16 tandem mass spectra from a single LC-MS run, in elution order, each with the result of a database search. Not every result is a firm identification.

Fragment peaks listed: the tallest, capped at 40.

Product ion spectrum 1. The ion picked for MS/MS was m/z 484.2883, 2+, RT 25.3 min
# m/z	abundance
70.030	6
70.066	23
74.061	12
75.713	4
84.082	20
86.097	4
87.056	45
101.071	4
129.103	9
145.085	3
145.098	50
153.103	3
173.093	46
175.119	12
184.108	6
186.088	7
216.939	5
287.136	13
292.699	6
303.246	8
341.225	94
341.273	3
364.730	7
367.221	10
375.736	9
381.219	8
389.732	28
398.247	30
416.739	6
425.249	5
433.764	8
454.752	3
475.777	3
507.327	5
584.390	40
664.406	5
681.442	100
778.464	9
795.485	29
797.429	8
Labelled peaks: y1 +R 175.119 | y4 +PK(prop)K 584.390 | y4^2+ 292.699 | y5 +P 681.442 | y5^2+ 341.225 | y6 +N 795.485 | y6^2+ 398.247 | y7^2+ +A 433.764 | b2 +TA 173.093 | b3 +N 287.136 | y6-17 778.464 | y6-17^2+ 389.732 | y7-17^2+ 425.249 | a1 74.061 | a2 145.098 | p-17^2+ 475.777 | int. AN 186.088 | int. PPK(prop)K 507.327 | imm. P 70.066 | imm. K-17 84.082 | imm. N 87.056
Interpretation: TANPPK(prop)KR
Confidence: 0.55
Alternatives: TANPPKK(prop)R, 0.35
Positional isomers that this scan does not fully resolve.

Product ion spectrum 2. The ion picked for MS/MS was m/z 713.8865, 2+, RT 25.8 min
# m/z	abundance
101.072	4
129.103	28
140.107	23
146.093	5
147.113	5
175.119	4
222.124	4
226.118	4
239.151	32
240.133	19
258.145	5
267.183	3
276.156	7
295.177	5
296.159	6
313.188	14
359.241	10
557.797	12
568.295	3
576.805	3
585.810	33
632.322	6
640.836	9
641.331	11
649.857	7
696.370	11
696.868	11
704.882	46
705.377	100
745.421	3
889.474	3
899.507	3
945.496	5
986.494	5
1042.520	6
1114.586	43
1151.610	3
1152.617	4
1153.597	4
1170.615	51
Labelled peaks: y1 +K 147.113 | y2 +E 276.156 | y5 +RK(prop)E 745.421 | y7 +AE 945.496 | y9 +PQ 1170.615 | y9^2+ 585.810 | y10^2+ +K 649.857 | b9 1151.610 | b10^2+ +E 640.836 | y1-18 129.103 | y2-18 258.145 | y9-17 1153.597 | y9-18^2+ 576.805 | b2-18 239.151 | b2-17 240.133 | b10-17^2+ 632.322 | a1 101.072 | p-18^2+ 704.882 | p-17^2+ 705.377 | int. PQ 226.118 | b9 iso1 1152.617
Interpretation: QKPQAERK(prop)EEK
Confidence: 0.80
Alternatives: QK(prop)PQAERKEEK, 0.05; another sequence or form, 0.15
Positional isomers that this scan does not fully resolve.

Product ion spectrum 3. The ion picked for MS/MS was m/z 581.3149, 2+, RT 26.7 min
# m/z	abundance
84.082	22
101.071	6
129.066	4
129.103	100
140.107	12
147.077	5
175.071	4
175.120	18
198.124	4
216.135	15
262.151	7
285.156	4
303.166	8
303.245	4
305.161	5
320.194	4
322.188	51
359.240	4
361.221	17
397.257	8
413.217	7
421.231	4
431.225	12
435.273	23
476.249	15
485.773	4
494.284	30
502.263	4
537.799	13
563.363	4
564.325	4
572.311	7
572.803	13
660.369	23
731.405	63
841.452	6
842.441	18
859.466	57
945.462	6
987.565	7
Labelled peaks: y1 +R 175.120 | y2 +S 262.151 | y3 +V 361.221 | y4 +D 476.249 | y5 +K(prop) 660.369 | y6 +A 731.405 | y7 +Q 859.466 | y8 +K 987.565 | y8^2+ 494.284 | y9^2+ +S 537.799 | b2 +SS 175.071 | b3 +K 303.166 | b4 +Q 431.225 | b5 +A 502.263 | y7-18 841.452 | y7-17 842.441 | y7-18^2+ 421.231 | y8-17^2+ 485.773 | b3-18 285.156 | b4-18 413.217 | a2 147.077 | p-18^2+ 572.311 | p-17^2+ 572.803 | int. SK-18 198.124 | int. SK 216.135 | imm. K-17 84.082 | imm. Q 101.071
Interpretation: SSKQAK(prop)DVSR
Confidence: 0.90
Chemical formula: C47H84N16O18; Intensity explained: 63%; Bond coverage: 9 of 9

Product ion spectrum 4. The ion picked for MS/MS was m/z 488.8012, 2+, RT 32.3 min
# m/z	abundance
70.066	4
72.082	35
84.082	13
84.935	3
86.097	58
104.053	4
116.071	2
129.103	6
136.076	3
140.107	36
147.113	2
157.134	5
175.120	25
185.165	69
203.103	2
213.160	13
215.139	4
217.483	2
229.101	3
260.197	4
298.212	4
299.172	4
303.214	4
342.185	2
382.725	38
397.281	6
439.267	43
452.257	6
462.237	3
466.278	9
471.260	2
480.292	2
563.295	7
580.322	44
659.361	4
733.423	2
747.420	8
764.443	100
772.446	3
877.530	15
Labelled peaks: y1 +R 175.120 | y2 +K 303.214 | y3 +Y 466.278 | y4 +N 580.322 | y5 +K(prop) 764.443 | y5^2+ 382.725 | y6 +I 877.530 | y6^2+ 439.267 | b2 +VI 213.160 | b3 +K(prop) 397.281 | y4-17 563.295 | y5-17 747.420 | a2 185.165 | p-17^2+ 480.292 | int. IK(prop) 298.212 | int. K(prop)N 299.172 | int. K(prop)NY 462.237 | imm. V 72.082 | imm. K-17 84.082 | imm. L/I 86.097 | imm. Y 136.076
Interpretation: VIK(prop)NYKR
Confidence: 0.90
Chemical formula: C45H77N13O11; Intensity explained: 84%; Bond coverage: 6 of 6

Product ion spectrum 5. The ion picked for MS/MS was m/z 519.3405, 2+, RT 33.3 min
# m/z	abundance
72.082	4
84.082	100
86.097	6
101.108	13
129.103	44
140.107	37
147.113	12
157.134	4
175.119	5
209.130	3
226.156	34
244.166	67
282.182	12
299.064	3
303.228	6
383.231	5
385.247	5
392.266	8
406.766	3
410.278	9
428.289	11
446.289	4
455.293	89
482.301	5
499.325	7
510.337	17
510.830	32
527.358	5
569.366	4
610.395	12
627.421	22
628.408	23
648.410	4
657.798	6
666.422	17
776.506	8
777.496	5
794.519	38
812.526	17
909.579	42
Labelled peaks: y1 +K 147.113 | y2 +P 244.166 | y3 +K(prop) 428.289 | y4 +V 527.358 | y5 +T 628.408 | y6 +K(prop) 812.526 | y6^2+ 406.766 | y7 +P 909.579 | y7^2+ 455.293 | b2 +KP 226.156 | b3 +K(prop) 410.278 | b5 +TV 610.395 | b6 +K(prop) 794.519 | b7^2+ +P 446.289 | y1-18 129.103 | b2-17 209.130 | b3-18 392.266 | b6-18 776.506 | b6-17 777.496 | a1 101.108 | p-18^2+ 510.337 | p-17^2+ 510.830 | int. PK(prop) 282.182 | int. PK(prop)T 383.231 | int. K(prop)TV 385.247 | int. PK(prop)TV 482.301 | int. K(prop)TVK(prop) 569.366 | int. PK(prop)TVK(prop) 666.422 | imm. V 72.082 | imm. K-17 84.082
Interpretation: KPK(prop)TVK(prop)PK
Confidence: 0.90
Chemical formula: C49H88N12O12; Intensity explained: 87%; Bond coverage: 7 of 7

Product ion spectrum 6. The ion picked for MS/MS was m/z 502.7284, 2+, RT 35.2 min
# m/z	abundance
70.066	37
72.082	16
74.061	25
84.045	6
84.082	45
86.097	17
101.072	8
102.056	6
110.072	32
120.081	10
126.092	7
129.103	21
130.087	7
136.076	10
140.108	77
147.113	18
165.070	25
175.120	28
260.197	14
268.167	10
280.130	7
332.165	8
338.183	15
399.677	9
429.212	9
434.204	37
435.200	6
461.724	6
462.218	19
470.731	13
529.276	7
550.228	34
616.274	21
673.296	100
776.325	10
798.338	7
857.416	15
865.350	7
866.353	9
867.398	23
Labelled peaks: y1 +R 175.120 | y2 +Y 338.183 | y4 +DY 616.274 | y5 +G 673.296 | y6 +K(prop) 857.416 | y6^2+ 429.212 | b2 +M(ox)K(prop) 332.165 | b2-64 268.167 | p-64^2+ 470.731 | imm. Y 136.076
Interpretation: M(ox)K(prop)GDYYR
Confidence: 0.90
Chemical formula: C44H65N11O14S; Intensity explained: 29%; Bond coverage: 5 of 6

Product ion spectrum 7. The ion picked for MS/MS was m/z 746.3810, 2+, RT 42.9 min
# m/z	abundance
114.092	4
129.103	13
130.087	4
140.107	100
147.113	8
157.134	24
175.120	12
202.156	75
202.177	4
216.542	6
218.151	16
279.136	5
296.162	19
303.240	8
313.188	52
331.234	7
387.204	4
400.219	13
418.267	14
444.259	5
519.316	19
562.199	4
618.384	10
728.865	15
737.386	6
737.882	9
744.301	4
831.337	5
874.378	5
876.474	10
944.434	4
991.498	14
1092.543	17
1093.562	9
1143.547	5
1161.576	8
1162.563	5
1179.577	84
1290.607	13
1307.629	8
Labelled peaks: y1 +K 147.113 | y2 +A 218.151 | y3 +L 331.234 | y4 +S 418.267 | y5 +T 519.316 | y6 +V 618.384 | y8 +EE 876.474 | y9 +D 991.498 | y10 +T 1092.543 | y11 +S 1179.577 | y12 +Q 1307.629 | b2 +K(prop)Q 313.188 | b3 +S 400.219 | b7 874.378 | y1-18 129.103 | y1-17 130.087 | y11-18 1161.576 | y11-17 1162.563 | y12-17 1290.607 | b2-17 296.162 | a1 157.134 | p-18^2+ 737.386 | p-18^2+ iso1 737.882
Interpretation: K(prop)QSTDEEVTSLAK
Confidence: 0.90
Chemical formula: C62H106N16O26; Intensity explained: 58%; Bond coverage: 11 of 12

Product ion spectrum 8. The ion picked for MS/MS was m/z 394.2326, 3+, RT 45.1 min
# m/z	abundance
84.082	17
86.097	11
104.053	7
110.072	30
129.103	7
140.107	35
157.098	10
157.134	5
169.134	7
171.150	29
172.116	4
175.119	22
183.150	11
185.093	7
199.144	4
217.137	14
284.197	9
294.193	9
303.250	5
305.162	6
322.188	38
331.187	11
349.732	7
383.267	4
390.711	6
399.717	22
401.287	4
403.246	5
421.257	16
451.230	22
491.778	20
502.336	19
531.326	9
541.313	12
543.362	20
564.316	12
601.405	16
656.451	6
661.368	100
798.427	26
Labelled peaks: y1 +R 175.119 | y3 +FE 451.230 | y4 +I 564.316 | y5 +P 661.368 | y5^2+ 331.187 | y6 +H 798.427 | y6^2+ 399.717 | y7^2+ +K(prop) 491.778 | y8^2+ +V 541.313 | b2 +VV 199.144 | b3 +K(prop) 383.267 | y6-18^2+ 390.711 | a2 171.150 | int. VK(prop) 284.197 | int. K(prop)H-28 294.193 | int. K(prop)H 322.188 | int. VK(prop)H 421.257 | imm. L/I 86.097 | imm. H 110.072
Interpretation: VVK(prop)HPIFER
Confidence: 0.85
Alternatives: VVK(prop)HPIEFR, 0.05
The peaks leave doubt about the order of one residue pair.
Chemical formula: C56H89N15O13; Intensity explained: 65%; Bond coverage: 7 of 8

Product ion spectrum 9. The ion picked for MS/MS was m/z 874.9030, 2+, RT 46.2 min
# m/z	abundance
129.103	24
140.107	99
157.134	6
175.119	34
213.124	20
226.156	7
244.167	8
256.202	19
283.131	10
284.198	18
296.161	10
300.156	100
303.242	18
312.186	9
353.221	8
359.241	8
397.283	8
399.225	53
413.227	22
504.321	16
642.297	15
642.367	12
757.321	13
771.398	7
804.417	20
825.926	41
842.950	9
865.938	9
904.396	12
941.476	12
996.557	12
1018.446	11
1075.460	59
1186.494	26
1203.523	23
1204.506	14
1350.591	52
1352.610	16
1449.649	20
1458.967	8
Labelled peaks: y1 +R 175.119 | y3 +TH 413.227 | y5 +ND 642.297 | y6 +D 757.321 | y7 +F 904.396 | y8 +N 1018.446 | y9 +G 1075.460 | y10 +Q 1203.523 | y11 +F 1350.591 | y12 +V 1449.649 | b2 +DK(prop) 300.156 | b3 +V 399.225 | y10-17 1186.494 | b2-17 283.131 | int. K(prop)V-28 256.202 | int. K(prop)V 284.198
Interpretation: DK(prop)VFQGNFDNDTHR
Confidence: 0.90
Chemical formula: C75H109N23O26; Intensity explained: 55%; Bond coverage: 10 of 13

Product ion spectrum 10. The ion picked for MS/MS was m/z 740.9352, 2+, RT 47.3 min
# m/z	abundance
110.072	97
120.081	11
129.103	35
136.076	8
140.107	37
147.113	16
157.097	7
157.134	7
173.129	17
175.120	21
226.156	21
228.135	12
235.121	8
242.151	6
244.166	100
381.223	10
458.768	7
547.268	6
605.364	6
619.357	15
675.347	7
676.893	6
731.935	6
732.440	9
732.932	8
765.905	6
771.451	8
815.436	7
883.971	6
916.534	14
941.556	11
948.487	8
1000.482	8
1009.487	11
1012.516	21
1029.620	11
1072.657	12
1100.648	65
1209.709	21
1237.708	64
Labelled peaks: y1 +K 147.113 | y2 +P 244.166 | y3 +H 381.223 | b7 916.534 | b7^2+ 458.768 | b8 +I 1029.620 | b9 +A 1100.648 | b10 +H 1237.708 | b10^2+ 619.357 | y1-18 129.103 | y2-18 226.156 | a1 157.134 | a9 1072.657 | a10 1209.709 | p-18^2+ 731.935 | int. HP 235.121 | imm. H 110.072 | imm. Y 136.076 | p-18^2+ iso1 732.440
Interpretation: K(prop)LDRLAYIAHPK
Confidence: 0.30
Alternatives: another sequence or form, 0.70

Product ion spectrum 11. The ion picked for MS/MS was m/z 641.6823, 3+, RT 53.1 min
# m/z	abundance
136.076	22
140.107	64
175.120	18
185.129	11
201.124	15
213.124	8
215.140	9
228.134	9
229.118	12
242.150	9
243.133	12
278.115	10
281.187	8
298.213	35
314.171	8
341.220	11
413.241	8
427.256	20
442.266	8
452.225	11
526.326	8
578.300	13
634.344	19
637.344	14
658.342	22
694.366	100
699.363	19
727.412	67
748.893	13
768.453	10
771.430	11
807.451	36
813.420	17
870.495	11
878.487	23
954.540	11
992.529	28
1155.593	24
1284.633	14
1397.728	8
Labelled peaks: y1 +R 175.120 | y3 +YN 452.225 | y5 +GK 637.344 | y6 +G 694.366 | y7 +I 807.451 | y8 +A 878.487 | y9 +N 992.529 | y10 +Y 1155.593 | y10^2+ 578.300 | y11 +E 1284.633 | y12 +L 1397.728 | y12^2+ 699.363 | y13^2+ +V 748.893 | y14^2+ +E 813.420 | b2 +LK(prop) 298.213 | b3 +E 427.256 | b4 +V 526.326 | b6 +LE 768.453 | b2-17 281.187 | b13-18^2+ 727.412 | int. AI 185.129 | int. EV-28 201.124 | int. LE-28 215.140 | int. IGG 228.134 | int. EV 229.118 | int. AIG 242.150 | int. LE 243.133 | int. YN 278.115 | int. K(prop)E 314.171 | int. K(prop)EV 413.241 | imm. Y 136.076
Interpretation: LK(prop)EVLEYNAIGGKYNR
Confidence: 0.90
Chemical formula: C87H139N23O26; Intensity explained: 79%; Bond coverage: 12 of 15

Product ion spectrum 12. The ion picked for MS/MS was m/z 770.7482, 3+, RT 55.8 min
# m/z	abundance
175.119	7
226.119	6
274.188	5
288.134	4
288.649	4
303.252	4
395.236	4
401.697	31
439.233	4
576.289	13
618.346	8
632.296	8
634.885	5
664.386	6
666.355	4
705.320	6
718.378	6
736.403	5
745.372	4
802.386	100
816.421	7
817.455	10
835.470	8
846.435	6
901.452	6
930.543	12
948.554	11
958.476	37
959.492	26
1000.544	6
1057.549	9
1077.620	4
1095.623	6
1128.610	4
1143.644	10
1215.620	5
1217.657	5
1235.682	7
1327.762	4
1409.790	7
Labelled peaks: y1 +R 175.119 | y3 +TY 439.233 | y4 +H 576.289 | y4^2+ 288.649 | y6 +PE 802.386 | y6^2+ 401.697 | y7 +V 901.452 | y8 +G 958.476 | y9 +V 1057.549 | y11 +GT 1215.620 | b5 736.403 | b6 +V 835.470 | b7 +L 948.554 | b8 +F 1095.623 | b12 1409.790 | b6-18 817.455 | b7-18 930.543 | b8-18 1077.620 | b10-18 1235.682 | b10-18^2+ 618.346
Interpretation: ETK(prop)K(prop)HVLFGTVGVPEHTYR
Confidence: 0.85
Alternatives: another sequence or form, 0.15
Chemical formula: C106H164N28O30; Intensity explained: 69%; Bond coverage: 11 of 18

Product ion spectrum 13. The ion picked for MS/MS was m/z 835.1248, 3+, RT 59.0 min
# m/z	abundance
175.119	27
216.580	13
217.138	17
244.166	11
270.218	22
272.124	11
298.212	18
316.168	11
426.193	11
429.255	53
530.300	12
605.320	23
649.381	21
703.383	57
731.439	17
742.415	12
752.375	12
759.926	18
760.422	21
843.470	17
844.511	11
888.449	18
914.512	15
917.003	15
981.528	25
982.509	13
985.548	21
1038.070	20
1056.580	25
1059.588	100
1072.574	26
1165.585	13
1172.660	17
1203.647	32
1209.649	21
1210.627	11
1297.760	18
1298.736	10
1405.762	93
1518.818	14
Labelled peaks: y1 +R 175.119 | y4 +NLQ 530.300 | y7 +QTE 888.449 | y8 +K(prop) 1072.574 | y9 +H 1209.649 | y9^2+ 605.320 | y11 +PV 1405.762 | y11^2+ 703.383 | y12 +I 1518.818 | y12^2+ 759.926 | y15^2+ +NSI 917.003 | y16^2+ +E 981.528 | y17^2+ +L 1038.070 | b3 +LMK(prop) 429.255 | b8 985.548 | b15-17^2+ 914.512 | a2 217.138 | int. K(prop)L-28 270.218 | int. K(prop)L 298.212 | int. MK(prop) 316.168 | y12^2+ iso1 760.422
Interpretation: LMK(prop)LENSIIPVHK(prop)QTENLQR
Confidence: 0.90
Chemical formula: C110H187N31O33S; Intensity explained: 59%; Bond coverage: 10 of 19

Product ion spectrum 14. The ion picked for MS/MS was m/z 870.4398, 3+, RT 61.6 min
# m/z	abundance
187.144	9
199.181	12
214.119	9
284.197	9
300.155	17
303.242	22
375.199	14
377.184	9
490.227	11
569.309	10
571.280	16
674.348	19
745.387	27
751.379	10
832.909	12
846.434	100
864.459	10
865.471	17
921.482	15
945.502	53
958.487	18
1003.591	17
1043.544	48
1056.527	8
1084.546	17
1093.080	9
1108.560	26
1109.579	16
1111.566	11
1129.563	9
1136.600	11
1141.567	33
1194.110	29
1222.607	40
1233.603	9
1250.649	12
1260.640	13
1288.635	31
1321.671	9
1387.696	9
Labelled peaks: y3 +AER 375.199 | y4 +D 490.227 | y5 +K(prop) 674.348 | y6 +A 745.387 | y7 +T 846.434 | y8 +V 945.502 | y9 +Y 1108.560 | y10 +N 1222.607 | y11 +V 1321.671 | b2 +DK(prop) 300.155 | b7 751.379 | b8 +L 864.459 | b9 +G 921.482 | b10 +Y 1084.546 | b11 +G 1141.567 | b12 +F 1288.635 | b13 +V 1387.696 | b15^2+ +NY 832.909 | a12 1260.640 | int. VN 214.119 | int. K(prop)V 284.197 | int. VNY 377.184
Interpretation: DK(prop)VAGHSLGYGFVNYVTAK(prop)DAER
Confidence: 0.90
Chemical formula: C117H177N31O37; Intensity explained: 64%; Bond coverage: 15 of 22

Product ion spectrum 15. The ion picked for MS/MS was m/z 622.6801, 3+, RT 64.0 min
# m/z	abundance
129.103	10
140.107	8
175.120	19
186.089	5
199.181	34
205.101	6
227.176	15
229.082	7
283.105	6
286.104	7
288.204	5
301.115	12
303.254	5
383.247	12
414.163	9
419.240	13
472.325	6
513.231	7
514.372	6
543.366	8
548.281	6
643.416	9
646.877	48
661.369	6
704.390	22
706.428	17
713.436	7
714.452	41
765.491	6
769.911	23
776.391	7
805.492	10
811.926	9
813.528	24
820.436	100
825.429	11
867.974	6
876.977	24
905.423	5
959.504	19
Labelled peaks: y1 +R 175.120 | y5 765.491 | y5^2+ 383.247 | y10^2+ 646.877 | y11^2+ +D 704.390 | y12^2+ +M 769.911 | y13^2+ +T 820.436 | y14^2+ +L 876.977 | b2 +IL 227.176 | y13-17^2+ 811.926 | y14-18^2+ 867.974 | a2 199.181
Interpretation: ILTMDGLIEDIK(prop)HRR
Confidence: 0.90
Chemical formula: C81H140N24O24S; Intensity explained: 53%; Bond coverage: 7 of 14

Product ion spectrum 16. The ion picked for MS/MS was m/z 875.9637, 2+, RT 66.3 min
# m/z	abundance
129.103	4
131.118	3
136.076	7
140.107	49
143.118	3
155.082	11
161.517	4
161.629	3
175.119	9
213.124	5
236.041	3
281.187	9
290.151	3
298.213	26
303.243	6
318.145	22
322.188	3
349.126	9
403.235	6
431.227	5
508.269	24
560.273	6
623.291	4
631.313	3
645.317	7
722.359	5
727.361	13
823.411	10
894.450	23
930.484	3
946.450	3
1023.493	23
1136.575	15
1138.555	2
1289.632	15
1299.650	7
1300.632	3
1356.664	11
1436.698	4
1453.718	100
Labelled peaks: y1 +R 175.119 | y2 +F 322.188 | y3 +W 508.269 | y4 +D 623.291 | y5 +V 722.359 | y6 +T 823.411 | y7 +A 894.450 | y8 +E 1023.493 | y9 +L 1136.575 | y10 +Y 1299.650 | y11 +G 1356.664 | y12 +P 1453.718 | y12^2+ 727.361 | b2 +LK(prop) 298.213 | y9-17^2+ 560.273 | y12-17 1436.698 | b2-17 281.187 | int. PG 155.082 | int. PGY 318.145 | int. PGYL 431.227 | int. PGYLEA 631.313 | imm. Y 136.076
Interpretation: LK(prop)PGYLEATVDWFR
Confidence: 0.90
Chemical formula: C84H123N19O22; Intensity explained: 72%; Bond coverage: 12 of 13

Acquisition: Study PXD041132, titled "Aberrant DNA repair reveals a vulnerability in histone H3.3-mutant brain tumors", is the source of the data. organism=Homo sapiens. Total extracts run on SDS-PAGE; histone and SNAP-H3.3 bands excised, propionylated, trypsin digested, C8 StageTip cleaned; C18 nanoLC 50-min gradient, Q Exactive HF DDA top10. Sample conditions: strain: U2OS; material: cells (histone gel bands from total extract). Enzyme: trypsin. How were the spectra acquired? On Q Exactive HF, using HCD.